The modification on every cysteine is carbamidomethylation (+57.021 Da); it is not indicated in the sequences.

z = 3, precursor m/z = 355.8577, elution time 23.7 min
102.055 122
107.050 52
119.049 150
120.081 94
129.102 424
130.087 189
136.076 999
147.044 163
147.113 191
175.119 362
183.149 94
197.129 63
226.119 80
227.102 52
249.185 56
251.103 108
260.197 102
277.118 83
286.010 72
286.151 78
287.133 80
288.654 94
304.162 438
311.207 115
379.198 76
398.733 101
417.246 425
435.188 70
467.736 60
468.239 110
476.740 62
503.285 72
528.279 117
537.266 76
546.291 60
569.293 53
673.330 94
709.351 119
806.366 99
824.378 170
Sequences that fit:
- IKDYEIER (0.99)
Modified residues: none | Theoretical neutral mass: 1064.5502 Da | Precursor error: +1.0 ppm | Organism: Clostridioides difficile | Stretches of unproven order: none
Interpreted peaks:
175.119,y1
304.162,y2
417.246,y3
546.291,y4
709.351,y5
824.378,y6
476.740,y7^2
286.151,y2-H2O
287.133,y2-NH3
528.279,y4-H2O
806.366,y6-H2O
467.736,y7-H2O^2
102.055,Imm-E
136.076,Imm-Y

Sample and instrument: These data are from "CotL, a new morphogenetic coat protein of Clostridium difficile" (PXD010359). The sample was sourced from Clostridioides difficile 630. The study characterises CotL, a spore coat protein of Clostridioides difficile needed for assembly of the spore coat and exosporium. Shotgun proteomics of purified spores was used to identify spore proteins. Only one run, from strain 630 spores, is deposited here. Experimental condition: strain: 630; material: spores; extract: total spore proteins, urea 8 M. Proteins were proteolysed with trypsin. Which instrument and fragmentation? Q Exactive HF and HCD.